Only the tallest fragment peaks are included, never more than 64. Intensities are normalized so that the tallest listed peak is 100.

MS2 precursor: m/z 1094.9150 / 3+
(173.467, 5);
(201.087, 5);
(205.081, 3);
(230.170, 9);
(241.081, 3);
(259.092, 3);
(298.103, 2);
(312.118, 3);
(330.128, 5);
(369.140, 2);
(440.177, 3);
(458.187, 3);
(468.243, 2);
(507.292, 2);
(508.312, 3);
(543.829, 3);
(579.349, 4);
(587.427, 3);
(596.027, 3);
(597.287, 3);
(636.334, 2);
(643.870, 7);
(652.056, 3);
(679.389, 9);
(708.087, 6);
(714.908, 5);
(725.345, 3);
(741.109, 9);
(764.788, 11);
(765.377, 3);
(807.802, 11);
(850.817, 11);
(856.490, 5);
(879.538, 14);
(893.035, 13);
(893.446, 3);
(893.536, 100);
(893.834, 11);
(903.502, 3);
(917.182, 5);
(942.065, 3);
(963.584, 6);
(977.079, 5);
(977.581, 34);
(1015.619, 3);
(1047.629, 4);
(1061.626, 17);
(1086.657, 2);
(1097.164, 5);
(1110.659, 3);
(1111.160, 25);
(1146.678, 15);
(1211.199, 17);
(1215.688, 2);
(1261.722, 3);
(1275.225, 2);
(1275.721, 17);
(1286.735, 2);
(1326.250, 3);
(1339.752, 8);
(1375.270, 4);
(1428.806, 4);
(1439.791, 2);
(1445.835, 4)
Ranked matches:
1) (tmt)-K(tmt)AEVEAAEAAK(tmt)PAPAVAEEQAEEADA, 0.99
Mods: a TMT 6/10/11-plex tag on the N-terminus, a TMT 6/10/11-plex tag on K1 and a TMT 6/10/11-plex tag on K11 | Monoisotopic mass: 3281.7236 Da | Protein match: beta-glucosidase (CTHT_0070390, G0SHK8) | Protein's organism: Chaetomium thermophilum | Neutral mass: 3281.723 Da
Annotated peaks: 201.09 [internal AE], 205.08 [y2], 230.17 [cleaved tag], 241.08 [internal EE-H2O], 259.09 [internal EE], 312.12 [internal AEE-H2O], 330.13 [internal AEE], 458.19 [internal AEEQ], 468.24 [internal PAVAE], 507.29 [internal PAPAVA], 508.31 [b5^2], 543.83 [b6^2], 579.35 [b7^2], 587.43 [b1], 597.29 [internal PAVAEE], 643.87 [b8^2], 679.39 [b9^2], 714.91 [b10^2], 893.54 [b11^2], 942.07 [b12^2], 977.58 [b13^2], 1015.62 [b5], 1061.63 [b15^2], 1086.66 [b6], 1111.16 [b16^2], 1146.68 [b17^2], 1211.20 [b18^2], 1275.72 [b19^2], 1286.74 [b8], 1339.75 [b20^2], 1375.27 [b21^2], 1428.81 [b10], 1439.79 [b22^2]

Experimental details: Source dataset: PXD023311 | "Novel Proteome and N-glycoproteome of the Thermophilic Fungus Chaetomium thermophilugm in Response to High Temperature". Derived from Thermochaetoides thermophila. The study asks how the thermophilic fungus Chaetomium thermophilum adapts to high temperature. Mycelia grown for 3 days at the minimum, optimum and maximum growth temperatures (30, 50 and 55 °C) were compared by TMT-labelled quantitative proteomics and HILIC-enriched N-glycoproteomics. Recorded for this sample: strain: CGMCC 3.17990; material: mycelium; medium: CCM medium; time: 3 days growth; temperature: 30, 50 and 55 °C mixed in one TMT set; fraction: 2. Protein cleavage by trypsin. The mass spectrometer used was Q Exactive Plus, with HCD as the fragmentation method.